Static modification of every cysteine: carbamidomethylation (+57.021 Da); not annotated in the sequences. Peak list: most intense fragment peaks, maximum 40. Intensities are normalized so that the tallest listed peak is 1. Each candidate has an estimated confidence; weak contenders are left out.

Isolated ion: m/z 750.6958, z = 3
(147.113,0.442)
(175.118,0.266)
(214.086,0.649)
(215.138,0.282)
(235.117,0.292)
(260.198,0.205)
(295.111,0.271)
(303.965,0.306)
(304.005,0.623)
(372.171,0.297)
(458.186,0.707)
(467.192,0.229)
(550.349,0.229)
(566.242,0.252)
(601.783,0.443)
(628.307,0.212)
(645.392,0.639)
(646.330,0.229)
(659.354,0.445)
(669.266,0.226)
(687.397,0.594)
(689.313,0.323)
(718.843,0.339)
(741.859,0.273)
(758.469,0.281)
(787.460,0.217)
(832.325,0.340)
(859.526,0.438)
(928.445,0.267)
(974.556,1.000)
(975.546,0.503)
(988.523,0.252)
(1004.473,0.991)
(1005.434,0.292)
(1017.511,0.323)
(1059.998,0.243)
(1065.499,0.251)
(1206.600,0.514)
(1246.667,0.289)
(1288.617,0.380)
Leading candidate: PHGTM(ox)EYTAGSQDTLNSIALK
Reliability: probable, 95%
Chemical formula: C95H152N26O35S
Calculated monoisotopic mass: 2249.0634 Da
Error: +1.0 ppm
Bonds covered: 11 of 20
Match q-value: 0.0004
Source protein: Oxidation resistance protein 1 (NCOA7, F1MP72)
Position in protein: 110-130
Order taken from the database: P1-H2, G3-E6, G10-Q12, N16-A19
What each peak is: y1 at 147.113, y2 at 260.198, y6 at 645.392, y7 at 758.469, y8 at 859.526, y9 at 974.556, y12 at 1246.667, y13++ at 659.354, b2 at 235.117, b6 at 669.266, b7 at 832.325, b8++ at 467.192, b8-H2O++ at 458.186

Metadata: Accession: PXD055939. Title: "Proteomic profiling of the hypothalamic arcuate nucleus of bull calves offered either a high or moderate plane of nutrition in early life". The material is from Bos taurus. Tissue homogenised with beads, protein extracted and digested with the PreOmics iST kit; peptides in 3% acetonitrile/0.1% formic acid analysed by label-free nanoLC-MS/MS on an M-Class UPLC coupled to a Q Exactive HF-X; MaxQuant/Andromeda search. Protein cleavage by trypsin. For these spectra the fragmentation method was HCD.